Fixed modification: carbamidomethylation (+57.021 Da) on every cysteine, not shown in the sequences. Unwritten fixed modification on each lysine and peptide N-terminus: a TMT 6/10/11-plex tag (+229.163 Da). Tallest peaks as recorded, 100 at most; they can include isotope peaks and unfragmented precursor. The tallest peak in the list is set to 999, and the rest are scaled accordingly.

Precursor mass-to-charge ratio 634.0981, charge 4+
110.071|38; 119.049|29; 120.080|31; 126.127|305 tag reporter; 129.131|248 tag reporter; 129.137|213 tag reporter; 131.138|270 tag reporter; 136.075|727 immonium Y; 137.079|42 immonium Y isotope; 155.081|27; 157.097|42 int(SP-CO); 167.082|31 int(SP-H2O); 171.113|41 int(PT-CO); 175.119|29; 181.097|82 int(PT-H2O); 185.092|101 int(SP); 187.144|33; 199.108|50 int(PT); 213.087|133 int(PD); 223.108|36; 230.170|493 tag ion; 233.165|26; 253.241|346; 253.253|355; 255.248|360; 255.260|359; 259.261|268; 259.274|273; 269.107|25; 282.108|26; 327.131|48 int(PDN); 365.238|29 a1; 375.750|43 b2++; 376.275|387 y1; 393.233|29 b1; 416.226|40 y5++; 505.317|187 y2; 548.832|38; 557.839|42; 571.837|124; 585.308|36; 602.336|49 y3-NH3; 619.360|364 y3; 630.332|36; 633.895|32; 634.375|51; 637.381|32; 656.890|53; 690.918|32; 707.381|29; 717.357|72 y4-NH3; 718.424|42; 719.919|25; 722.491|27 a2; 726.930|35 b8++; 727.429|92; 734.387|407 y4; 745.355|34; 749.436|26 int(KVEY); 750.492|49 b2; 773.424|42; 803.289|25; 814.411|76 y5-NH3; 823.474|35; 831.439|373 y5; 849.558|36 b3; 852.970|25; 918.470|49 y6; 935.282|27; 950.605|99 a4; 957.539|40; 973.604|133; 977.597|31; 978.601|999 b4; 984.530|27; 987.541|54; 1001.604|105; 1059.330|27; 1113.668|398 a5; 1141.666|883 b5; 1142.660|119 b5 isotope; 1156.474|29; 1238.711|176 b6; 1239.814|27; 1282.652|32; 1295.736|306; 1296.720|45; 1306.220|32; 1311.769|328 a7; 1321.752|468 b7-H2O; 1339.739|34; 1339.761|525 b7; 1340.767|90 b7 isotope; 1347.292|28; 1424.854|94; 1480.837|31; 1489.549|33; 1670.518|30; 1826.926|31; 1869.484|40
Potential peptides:
1) YKVEYPTLYSPDNEK (almost certain, 99%)
Modified residues: only the fixed ones | Formula: C109[13C]12H184N21[15N]3O34 | Monoisotopic mass: 2532.3720 Da | Precursor error: -3.4 ppm | Bond coverage: 14 of 14 | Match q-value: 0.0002 | Protein match: Glutathione S-transferase 3, mitochondrial (MGAL_10B073118, A0A8B6FZP1) | Location: 39-53 | Species: Mytilus galloprovincialis | Order not fixed by the main ion series: none

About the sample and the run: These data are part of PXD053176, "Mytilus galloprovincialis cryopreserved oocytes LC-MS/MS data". Organism of origin: Mytilus galloprovincialis. Proteolytic enzyme: trypsin. The data come from LTQ Orbitrap Elite.